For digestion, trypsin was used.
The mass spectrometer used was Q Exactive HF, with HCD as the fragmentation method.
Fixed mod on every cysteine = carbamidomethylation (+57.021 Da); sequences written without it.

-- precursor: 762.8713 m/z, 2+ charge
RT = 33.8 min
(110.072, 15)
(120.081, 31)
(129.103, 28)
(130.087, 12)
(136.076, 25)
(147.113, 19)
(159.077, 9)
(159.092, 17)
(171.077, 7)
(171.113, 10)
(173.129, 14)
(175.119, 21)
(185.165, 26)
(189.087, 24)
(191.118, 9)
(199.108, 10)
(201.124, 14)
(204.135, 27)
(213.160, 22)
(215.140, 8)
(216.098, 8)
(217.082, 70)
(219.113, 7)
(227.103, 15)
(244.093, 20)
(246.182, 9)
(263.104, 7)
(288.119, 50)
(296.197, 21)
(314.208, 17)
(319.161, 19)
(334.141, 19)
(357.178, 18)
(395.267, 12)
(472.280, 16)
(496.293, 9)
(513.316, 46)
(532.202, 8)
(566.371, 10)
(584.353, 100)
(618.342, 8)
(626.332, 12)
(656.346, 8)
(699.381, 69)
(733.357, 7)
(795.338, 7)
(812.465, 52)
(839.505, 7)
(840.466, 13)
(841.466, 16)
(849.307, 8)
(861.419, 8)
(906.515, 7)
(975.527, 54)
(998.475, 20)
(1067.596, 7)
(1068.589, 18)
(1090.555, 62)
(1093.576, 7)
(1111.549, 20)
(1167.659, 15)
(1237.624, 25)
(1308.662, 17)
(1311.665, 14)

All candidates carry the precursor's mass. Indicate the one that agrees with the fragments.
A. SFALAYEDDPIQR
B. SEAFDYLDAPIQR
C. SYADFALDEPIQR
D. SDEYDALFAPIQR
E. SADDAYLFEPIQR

The answer is SEAFDYLDAPIQR, option B. Matches among the b and y ions: 2 for A, 11 for B, 2 for C, 3 for D and 4 for E.

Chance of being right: 0.99
Interpreted peaks:
m/z 584.353: y5
m/z 217.082: b2
m/z 699.381: y6
m/z 1090.555: y9
m/z 975.527: y8
m/z 812.465: y7
m/z 288.119: b3
m/z 513.316: y4
m/z 120.081: immonium F
m/z 1237.624: y10
m/z 136.076: immonium Y
m/z 189.087: a2
m/z 175.119: y1
m/z 334.141: internal AFD
m/z 1308.662: y11
m/z 191.118: internal AF-28
m/z 496.293: y4-17
m/z 532.202: b5-18
m/z 219.113: internal AF
m/z 263.104: internal FD